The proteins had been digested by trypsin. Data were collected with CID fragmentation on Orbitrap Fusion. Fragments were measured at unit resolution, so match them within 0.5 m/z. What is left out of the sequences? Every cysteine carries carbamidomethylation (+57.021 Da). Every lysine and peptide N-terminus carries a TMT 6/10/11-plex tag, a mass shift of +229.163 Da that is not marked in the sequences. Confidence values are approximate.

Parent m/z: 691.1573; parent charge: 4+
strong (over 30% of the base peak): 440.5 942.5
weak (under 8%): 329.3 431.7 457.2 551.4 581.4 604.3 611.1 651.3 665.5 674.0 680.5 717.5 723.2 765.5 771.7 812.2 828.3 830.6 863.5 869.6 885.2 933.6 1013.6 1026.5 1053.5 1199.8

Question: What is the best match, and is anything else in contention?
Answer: NLFILGATNRPDILDPAILRPGR
Posterior probability: 99%

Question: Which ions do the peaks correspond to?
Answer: 329.3 is y3, 440.5 is y8^2+, 604.3 is b3, 611.1 is y11^2+, 665.5 is b10^2+, 717.5 is b4, 771.7 is b12^2+, 869.6 is b6-H2O, 942.5 is b15^2+

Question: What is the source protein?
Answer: Cell division control protein 48 E (PAPYR_6990, A0ABQ8UE22), residues 682 to 704.

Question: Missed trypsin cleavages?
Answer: No, none.